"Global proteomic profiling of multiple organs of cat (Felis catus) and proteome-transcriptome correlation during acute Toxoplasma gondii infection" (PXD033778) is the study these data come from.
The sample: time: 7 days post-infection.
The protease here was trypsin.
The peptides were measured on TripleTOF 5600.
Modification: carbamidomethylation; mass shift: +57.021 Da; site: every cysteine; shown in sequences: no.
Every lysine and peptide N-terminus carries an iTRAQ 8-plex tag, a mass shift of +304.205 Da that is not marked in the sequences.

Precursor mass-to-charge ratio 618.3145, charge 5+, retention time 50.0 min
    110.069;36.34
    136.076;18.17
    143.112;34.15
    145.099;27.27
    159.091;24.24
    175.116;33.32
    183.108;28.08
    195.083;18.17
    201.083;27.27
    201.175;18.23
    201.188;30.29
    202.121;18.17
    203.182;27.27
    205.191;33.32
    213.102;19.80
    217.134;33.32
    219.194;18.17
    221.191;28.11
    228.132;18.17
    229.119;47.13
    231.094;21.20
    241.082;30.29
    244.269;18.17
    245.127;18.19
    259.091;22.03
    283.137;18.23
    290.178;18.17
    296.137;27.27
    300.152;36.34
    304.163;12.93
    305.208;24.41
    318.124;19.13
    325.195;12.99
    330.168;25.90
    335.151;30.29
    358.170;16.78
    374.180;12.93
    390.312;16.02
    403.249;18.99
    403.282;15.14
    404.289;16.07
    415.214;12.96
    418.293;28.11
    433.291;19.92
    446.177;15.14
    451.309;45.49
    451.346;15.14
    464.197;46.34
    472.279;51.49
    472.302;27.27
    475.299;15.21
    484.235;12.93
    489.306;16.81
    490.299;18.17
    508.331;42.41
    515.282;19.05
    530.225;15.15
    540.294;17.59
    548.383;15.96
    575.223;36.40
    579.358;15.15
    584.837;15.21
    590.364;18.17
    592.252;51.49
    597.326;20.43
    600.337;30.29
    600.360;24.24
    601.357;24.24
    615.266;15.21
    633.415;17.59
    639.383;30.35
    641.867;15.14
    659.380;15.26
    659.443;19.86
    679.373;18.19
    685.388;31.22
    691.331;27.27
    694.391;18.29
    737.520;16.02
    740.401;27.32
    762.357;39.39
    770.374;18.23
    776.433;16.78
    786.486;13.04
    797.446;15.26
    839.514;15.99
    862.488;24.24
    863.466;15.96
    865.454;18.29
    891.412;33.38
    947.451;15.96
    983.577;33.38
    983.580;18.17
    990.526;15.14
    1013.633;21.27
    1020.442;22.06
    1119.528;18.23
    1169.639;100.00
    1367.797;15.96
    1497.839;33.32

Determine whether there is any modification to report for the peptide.
No, none to report.

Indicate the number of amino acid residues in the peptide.
The peptide has 21 residues.

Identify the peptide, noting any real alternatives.
KMDADLSQLQTEVEEAVQECR - very high, 99%

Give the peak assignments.
175.116 [y(1)]; 318.124 [y(2)-NH3]; 330.168 [int. TEV]; 335.151 [y(2)]; 446.177 [y(3)-H2O]; 464.197 [y(3)]; 575.223 [y(4)-NH3]; 592.252 [y(4)]; 641.867 [b(6)²⁺]; 685.388 [b(7)²⁺]; 691.331 [y(5)]; 737.520 [b(1)]; 740.401 [b(8)-H2O²⁺]; 762.357 [y(6)]; 797.446 [b(9)-NH3²⁺]; 891.412 [y(7)]; 983.580 [b(3)]; 1020.442 [y(8)]; 1119.528 [y(9)]; 1169.639 [b(5)]; 1497.839 [b(8)]

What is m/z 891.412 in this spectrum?
m/z 891.412 is identified as y(7), representing the last 7 residues (EAVQECR), charge 1+.

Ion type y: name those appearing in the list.
y1, y2, y3, y4, y5, y6, y7, y8 and y9.

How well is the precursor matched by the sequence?
Error in ppm: -3.6 (calculated m/z 618.3168).